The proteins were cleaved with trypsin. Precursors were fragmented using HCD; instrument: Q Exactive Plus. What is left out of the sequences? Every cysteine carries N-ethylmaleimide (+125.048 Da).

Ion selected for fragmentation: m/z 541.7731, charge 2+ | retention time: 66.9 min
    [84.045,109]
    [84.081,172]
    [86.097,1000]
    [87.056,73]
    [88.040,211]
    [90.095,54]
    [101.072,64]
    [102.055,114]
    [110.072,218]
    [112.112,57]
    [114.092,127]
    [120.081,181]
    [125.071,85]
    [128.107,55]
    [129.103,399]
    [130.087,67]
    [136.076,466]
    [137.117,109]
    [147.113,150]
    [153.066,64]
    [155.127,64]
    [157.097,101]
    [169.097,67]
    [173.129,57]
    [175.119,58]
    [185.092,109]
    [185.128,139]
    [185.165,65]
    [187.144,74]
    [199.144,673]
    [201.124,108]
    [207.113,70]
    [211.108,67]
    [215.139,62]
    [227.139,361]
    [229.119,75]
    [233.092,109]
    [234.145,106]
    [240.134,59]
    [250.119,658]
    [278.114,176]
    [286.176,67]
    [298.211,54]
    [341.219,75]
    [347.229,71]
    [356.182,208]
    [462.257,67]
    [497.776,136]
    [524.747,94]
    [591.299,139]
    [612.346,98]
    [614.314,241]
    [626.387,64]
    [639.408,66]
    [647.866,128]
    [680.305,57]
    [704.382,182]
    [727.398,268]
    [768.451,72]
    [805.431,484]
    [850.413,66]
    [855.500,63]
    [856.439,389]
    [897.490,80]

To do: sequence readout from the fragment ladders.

The precursor sits at m/z 541.7731 with charge 2+, so the neutral mass is 1081.532 Da.

y fragments, read from the C-terminus, starting with one water and one proton (19.018):
y1 147.113: +128.095 = K
y2 234.145: +87.032 = S
y3 347.229: +113.084 = L/I
y4 462.257: +115.028 = D
y5 591.299: +129.042 = E
y6 704.382: +113.083 = L/I
y7 805.431: +101.049 = T
Step from the final y ion to the whole peptide (MH+): 277.11 = maybe N + Y; order not shown

From these steps alone: (277.11 Da)TLEDLSK. L is written for L/I.

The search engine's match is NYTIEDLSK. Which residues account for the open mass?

- NY: calculated 277.106, observed 277.11
Peptide mass: 1081.529 Da (calculated).

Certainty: confident, 99%
Matched peaks:
ion	m/z
imm(E-H2O)	84.045
imm(K-NH3)	84.081
imm(L/I)	86.097
a(1)	87.056
imm(D)	88.040
imm(E)	102.055
y(1)-H2O	129.103
y(1)-NH3	130.087
imm(Y)	136.076
y(1)	147.113
y(2)	234.145
a(2)	250.119
b(2)	278.114
y(3)	347.229
y(4)	462.257
y(5)	591.299
y(6)	704.382
y(7)	805.431